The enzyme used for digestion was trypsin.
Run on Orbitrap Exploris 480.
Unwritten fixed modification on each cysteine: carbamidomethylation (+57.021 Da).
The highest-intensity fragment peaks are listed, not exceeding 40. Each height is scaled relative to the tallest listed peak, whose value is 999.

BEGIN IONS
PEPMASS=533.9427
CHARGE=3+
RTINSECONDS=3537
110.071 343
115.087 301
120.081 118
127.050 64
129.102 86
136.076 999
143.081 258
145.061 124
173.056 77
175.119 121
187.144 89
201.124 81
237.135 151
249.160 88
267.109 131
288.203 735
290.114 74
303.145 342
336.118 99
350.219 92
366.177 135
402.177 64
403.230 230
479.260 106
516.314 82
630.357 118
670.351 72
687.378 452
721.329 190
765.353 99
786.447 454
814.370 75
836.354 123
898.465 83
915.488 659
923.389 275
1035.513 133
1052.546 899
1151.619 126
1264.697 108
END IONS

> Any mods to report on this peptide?
Negative.

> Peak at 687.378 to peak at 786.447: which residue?
The observed gap, 99.069, agrees with the residue mass of valine (V), 99.068.

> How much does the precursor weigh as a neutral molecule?
The neutral mass is 1598.806 Da, from (m/z − 1.00728) × 3.

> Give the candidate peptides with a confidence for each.
DGYIVHEVGNIDLR
Confidence: confident, 99%

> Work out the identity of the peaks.
- 175.12: y1
- 288.20: y2
- 403.23: y3
- 516.31: y4
- 630.36: y5
- 687.38: y6
- 786.45: y7
- 915.49: y8
- 1052.55: y9
- 1151.62: y10
- 1264.70: y11
- 173.06: b2
- 336.12: b3
- 814.37: b7
- 670.35: y6-NH3
- 898.47: y8-NH3
- 1035.51: y9-NH3
- 145.06: a2
- 237.14: int. VH
- 267.11: int. HE
- 350.22: int. IVH
- 366.18: int. VHE
- 479.26: int. IVHE
- 110.07: immonium H
- 136.08: immonium Y

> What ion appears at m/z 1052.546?
For m/z 1052.546, the assignment is y9: the last 9 residues (HEVGNIDLR), charge 1+.